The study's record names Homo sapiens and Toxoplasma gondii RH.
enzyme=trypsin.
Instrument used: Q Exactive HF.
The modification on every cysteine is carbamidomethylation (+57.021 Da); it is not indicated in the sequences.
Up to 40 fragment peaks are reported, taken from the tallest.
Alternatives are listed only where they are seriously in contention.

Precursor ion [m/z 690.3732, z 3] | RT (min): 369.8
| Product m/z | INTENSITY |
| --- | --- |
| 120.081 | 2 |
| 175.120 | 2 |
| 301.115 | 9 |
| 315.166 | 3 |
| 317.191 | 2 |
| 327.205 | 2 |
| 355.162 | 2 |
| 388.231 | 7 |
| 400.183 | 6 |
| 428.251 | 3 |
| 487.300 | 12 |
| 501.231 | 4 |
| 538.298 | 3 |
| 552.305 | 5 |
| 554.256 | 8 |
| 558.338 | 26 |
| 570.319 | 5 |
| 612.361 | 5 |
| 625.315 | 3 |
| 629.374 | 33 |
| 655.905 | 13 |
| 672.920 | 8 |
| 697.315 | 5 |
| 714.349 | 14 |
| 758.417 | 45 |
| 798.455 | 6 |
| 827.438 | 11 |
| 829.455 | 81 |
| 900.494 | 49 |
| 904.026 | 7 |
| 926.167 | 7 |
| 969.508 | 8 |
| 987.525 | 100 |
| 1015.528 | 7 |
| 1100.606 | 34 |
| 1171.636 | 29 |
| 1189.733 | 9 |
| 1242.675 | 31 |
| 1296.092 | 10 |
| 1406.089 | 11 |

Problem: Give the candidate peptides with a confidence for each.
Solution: DANVTAAALAALSAAEAAVAAAR (99%)

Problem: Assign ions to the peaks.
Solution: y1 at 175.120; b3 at 301.115; int. NVT at 315.166; y3 at 317.191; int. AAAL at 327.205; y4 at 388.231; b4 at 400.183; y5 at 487.300; b5 at 501.231; b6-H2O at 554.256; y6 at 558.338; y7 at 629.374; b8-NH3 at 697.315; b8 at 714.349; y8 at 758.417; y9 at 829.455; y10 at 900.494; b11 at 969.508; y11 at 987.525; y12 at 1100.606; y13 at 1171.636; y14 at 1242.675

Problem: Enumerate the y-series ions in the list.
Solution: y1, y3, y4, y5, y6, y7, y8, y9, y10, y11, y12, y13 and y14.

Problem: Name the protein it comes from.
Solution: Uncharacterized protein (BN1205_001400, B6KHM9, Toxoplasma gondii), residues 363 to 385.